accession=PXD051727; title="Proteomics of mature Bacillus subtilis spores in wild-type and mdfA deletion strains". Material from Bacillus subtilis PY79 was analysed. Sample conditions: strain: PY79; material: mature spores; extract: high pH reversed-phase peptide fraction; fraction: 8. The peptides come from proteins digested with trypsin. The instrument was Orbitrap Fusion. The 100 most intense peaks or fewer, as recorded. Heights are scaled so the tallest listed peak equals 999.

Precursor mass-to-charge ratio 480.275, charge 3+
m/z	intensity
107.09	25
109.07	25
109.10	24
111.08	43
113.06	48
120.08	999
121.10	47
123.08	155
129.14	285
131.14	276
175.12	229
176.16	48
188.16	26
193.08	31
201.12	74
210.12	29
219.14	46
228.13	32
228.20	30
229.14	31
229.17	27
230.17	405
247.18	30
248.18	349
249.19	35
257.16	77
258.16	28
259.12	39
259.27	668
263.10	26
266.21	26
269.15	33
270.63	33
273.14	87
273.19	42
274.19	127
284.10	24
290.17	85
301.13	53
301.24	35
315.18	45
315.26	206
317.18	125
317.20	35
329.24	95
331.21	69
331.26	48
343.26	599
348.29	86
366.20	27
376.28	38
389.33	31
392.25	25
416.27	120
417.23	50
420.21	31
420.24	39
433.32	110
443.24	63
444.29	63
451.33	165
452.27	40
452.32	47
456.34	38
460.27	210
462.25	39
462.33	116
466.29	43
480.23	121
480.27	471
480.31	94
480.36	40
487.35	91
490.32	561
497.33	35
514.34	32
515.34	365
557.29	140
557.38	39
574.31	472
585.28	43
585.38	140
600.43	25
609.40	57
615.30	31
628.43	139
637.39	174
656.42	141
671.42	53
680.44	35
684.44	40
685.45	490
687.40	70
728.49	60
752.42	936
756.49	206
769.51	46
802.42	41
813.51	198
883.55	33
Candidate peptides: {"[TMT6plex]-LFFDINWVR": "90%"}
Chemical formula: C68[13C]4H104N15[15N]O15
Theoretical neutral mass: 1437.7972 Da
Share of listed intensity explained: 49%
Backbone bonds with an ion: 8 of 8
Protein's organism: Bacillus subtilis
Neutral mass: 1437.803 Da
Matched peaks: immonium F 120.08, reporter 129.14, reporter 131.14, y(1) 175.12, int. IN 228.13, whole tag 230.17, y(2)-NH3 257.16, int. FD 263.10, int. NW-CO 273.14, y(2) 274.19, int. NW 301.13, a(1) 315.26, b(1) 343.26, y(3)-NH3 443.24, y(3) 460.27, a(2) 462.33, b(2) 490.32, y(4)-NH3 557.29, y(4) 574.31, a(3) 609.40, b(3) 637.39, y(5) 687.40, b(4) 752.42, y(6) 802.42